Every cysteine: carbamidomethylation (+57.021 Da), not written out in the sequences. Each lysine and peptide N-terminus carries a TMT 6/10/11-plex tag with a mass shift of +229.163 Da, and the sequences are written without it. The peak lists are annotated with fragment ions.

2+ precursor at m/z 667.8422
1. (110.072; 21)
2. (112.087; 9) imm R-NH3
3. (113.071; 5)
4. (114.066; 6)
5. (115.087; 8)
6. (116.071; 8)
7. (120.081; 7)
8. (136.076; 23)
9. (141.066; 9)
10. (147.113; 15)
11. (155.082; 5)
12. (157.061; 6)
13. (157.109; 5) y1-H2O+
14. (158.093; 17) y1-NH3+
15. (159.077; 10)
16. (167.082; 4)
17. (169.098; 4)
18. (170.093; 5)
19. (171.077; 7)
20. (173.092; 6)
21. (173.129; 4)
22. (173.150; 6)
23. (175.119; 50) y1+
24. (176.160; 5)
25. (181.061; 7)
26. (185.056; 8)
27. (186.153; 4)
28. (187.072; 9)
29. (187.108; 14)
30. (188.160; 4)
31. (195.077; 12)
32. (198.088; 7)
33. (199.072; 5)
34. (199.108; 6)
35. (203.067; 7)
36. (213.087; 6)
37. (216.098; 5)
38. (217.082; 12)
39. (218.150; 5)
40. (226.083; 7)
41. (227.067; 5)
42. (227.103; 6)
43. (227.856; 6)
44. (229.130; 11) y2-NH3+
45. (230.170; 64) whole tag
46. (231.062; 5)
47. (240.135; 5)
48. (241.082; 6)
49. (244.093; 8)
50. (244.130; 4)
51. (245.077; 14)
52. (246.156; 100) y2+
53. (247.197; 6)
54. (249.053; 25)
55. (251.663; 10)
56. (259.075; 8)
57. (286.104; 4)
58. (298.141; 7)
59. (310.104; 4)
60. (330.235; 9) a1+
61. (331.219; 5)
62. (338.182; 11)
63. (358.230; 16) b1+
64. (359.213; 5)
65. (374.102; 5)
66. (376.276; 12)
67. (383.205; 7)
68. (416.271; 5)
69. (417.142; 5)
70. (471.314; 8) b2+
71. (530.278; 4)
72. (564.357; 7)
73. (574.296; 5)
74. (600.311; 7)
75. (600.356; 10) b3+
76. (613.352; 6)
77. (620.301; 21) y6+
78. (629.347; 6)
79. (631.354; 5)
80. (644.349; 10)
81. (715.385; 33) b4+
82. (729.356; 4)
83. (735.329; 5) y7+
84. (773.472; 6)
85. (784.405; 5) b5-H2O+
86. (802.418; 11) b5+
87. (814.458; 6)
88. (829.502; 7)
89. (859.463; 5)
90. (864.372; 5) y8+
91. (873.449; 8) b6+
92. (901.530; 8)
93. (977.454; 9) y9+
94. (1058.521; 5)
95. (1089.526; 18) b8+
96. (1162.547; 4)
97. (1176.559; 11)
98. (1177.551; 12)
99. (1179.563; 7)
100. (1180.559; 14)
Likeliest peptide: QIEN[Deamidated]SATDAR (secure)
PTMs: deamidation on N4
Chemical formula: C51[13C]4H92N15[15N]O22
Error: +1.6 ppm
Intensity explained: 41%
Bonds covered: 8 of 9
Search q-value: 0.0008
Neutral mass: 1333.670 Da
Stretches of unproven order: T7-D8

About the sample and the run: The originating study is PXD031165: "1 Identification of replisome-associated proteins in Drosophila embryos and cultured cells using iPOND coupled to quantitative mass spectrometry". Sampled organism(s): Drosophila melanogaster. Sample conditions: extract: iPOND streptavidin pull-down of EdU-labelled nascent chromatin; multiplexed conditions: EdU pulse and thymidine chase replicates. Protein cleavage by trypsin. Fragmentation | HCD.